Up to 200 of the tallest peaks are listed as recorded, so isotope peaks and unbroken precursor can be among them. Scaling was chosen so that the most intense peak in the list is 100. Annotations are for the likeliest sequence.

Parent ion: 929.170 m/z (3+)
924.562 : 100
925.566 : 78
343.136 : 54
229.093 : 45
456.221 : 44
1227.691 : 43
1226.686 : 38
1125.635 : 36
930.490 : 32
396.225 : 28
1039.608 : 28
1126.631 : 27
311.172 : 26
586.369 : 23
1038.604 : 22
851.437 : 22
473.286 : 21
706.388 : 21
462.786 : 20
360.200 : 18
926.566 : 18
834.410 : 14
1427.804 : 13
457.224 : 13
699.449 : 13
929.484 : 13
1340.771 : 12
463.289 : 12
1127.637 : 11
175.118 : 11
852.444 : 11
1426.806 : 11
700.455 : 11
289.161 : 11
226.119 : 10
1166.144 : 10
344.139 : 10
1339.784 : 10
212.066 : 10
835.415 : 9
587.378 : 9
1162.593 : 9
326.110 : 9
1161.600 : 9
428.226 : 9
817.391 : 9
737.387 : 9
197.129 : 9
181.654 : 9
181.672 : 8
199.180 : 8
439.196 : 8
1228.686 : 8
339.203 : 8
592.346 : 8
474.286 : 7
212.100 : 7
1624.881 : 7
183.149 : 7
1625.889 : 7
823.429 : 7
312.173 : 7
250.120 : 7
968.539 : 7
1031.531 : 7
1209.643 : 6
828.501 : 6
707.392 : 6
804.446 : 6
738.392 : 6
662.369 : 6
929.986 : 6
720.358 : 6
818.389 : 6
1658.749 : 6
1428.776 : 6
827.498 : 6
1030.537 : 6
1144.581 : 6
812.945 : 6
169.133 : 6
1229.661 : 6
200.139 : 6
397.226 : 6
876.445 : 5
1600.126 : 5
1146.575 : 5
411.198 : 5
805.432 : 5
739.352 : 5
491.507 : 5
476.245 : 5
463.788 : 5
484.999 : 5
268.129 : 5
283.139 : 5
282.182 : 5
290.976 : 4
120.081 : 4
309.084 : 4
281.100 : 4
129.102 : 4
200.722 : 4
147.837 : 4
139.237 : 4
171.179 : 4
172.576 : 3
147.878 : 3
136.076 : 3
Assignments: int(PV-CO) 169.133, y1 175.118, int(PV) 197.129, b2-NH3 212.066, int(PQ) 226.119, b2 229.093, int(PLA) 282.182, int(ANP) 283.139, y2 289.161, int(NPV) 311.172, int(NPV) M+1 312.173, b3-NH3 326.110, int(PQI) 339.203, b3 343.136, b3 M+1 344.139, y3 360.200, int(PLAN) 396.225, int(PLAN) M+1 397.226, a4 428.226, b4-NH3 439.196, b4 456.221, b4 M+1 457.224, y8²⁺ 462.786, y8²⁺ M+1 463.289, y8²⁺ M+2 463.788, y4 473.286, y4 M+1 474.286, y5 586.369, int(PLANPV) 592.346, y6 699.449, y6 M+1 700.455, b7-NH3 720.358, b7 737.387, b7 M+1 738.392, y15-NH3²⁺ 804.446, y15²⁺ 812.945, y7 827.498, y7 M+1 828.501, b8-NH3 834.410, b8-NH3 M+1 835.415, b8 851.437, b8 M+1 852.444, y8 924.562, y8 M+1 925.566, y8 M+2 926.566, b10-NH3 1030.537, y9 1038.604, y9 M+1 1039.608, y10 1125.635, y10 M+1 1126.631, y10 M+2 1127.637, b11-NH3 1144.581, b11 1161.600, y11-NH3 1209.643, y11 1226.686, y11 M+1 1227.691, y11 M+2 1228.686, y12 1339.784, y13 1426.806, y13 M+1 1427.804, y15 1624.881, y15 M+1 1625.889
Leading candidate: NNNLPLANPVNPTSITSNPQILLANR
Certainty: high
PTMs: none
Calculated mass: 2784.4882 Da
Matched intensity: 76%
Cleavages seen: 19 of 25
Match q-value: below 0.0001
Residues the ladder does not order: P5-A7, P9-N11, P12-T13

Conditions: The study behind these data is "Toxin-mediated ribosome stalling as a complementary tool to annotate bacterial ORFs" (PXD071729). Sampled organism(s): Mycobacterium tuberculosis H37Rv. The protease here was trypsin. Data acquired on Orbitrap Eclipse.